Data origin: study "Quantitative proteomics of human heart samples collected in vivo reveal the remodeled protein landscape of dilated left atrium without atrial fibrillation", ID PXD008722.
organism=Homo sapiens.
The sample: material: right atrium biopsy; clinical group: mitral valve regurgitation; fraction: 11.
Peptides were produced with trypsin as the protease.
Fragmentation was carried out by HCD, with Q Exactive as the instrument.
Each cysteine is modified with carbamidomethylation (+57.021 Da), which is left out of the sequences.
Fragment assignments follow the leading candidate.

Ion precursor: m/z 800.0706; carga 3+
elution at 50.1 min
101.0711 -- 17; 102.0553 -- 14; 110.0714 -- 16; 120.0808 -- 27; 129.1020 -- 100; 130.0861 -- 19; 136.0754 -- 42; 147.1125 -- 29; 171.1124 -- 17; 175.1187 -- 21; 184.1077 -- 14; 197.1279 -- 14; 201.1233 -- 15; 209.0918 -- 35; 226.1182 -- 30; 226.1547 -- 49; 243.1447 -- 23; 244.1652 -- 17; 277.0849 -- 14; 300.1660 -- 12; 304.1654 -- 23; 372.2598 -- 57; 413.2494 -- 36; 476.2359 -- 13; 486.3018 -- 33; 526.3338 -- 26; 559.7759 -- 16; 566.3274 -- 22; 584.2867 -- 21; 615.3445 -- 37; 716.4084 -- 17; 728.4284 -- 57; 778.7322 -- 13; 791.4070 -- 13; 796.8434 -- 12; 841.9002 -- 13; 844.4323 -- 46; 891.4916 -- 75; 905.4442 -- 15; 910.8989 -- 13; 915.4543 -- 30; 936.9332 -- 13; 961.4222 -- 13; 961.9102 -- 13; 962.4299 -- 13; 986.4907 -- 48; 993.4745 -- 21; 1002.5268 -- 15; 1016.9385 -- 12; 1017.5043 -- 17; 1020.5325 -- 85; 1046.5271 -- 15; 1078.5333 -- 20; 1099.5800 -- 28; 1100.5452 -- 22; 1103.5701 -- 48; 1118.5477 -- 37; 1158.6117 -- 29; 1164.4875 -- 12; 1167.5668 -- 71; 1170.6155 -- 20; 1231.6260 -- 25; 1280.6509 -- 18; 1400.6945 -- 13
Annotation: 147.1125 is y1, 372.2598 is y3, 486.3018 is y4, 615.3445 is y5, 728.4284 is y6, 891.4916 is y7, 1020.5325 is y8, 1167.5668 is y9, 584.2867 is y9^2+, 1280.6509 is y10, 841.9002 is y14^2+, 936.9332 is y15^2+, 993.4745 is y16^2+, 1078.5333 is y18^2+, 243.1447 is b2, 300.1660 is b3, 413.2494 is b4, 526.3338 is b5, 716.4084 is b6, 1017.5043 is b9, 1118.5477 is b10, 559.7759 is b10^2+, 1231.6260 is b11, 129.1020 is y1-H2O, 130.0861 is y1-NH3, 1002.5268 is y8-H2O, 1103.5701 is y9-CH4SO, 1046.5271 is y18-CH4SO^2+, 226.1182 is b2-NH3, 778.7322 is precursor-CH4SO^3+, 171.1124 is int(GI), 226.1547 is int(PK), 277.0849 is int(M[+15.9949]E), 304.1654 is int(IW[+3.9949]), 102.0553 is imm(E), 136.0754 is imm(Y)
Potential peptides: {"NKGIIW[+3.9949]GEDTLM[+15.9949]EYLENPKK": "90%"}
PTMs: oxidation to kynurenine on W6 and oxidation on M12
Elemental formula: C106H168N26O35S
Precursor mass error: +0.6 ppm
Intensity explained: 67%
Cleavages seen: 15 of 19
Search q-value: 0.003
Protein match: Cytochrome c (CYCS, P99999)
Location: 55-74
Species: Homo sapiens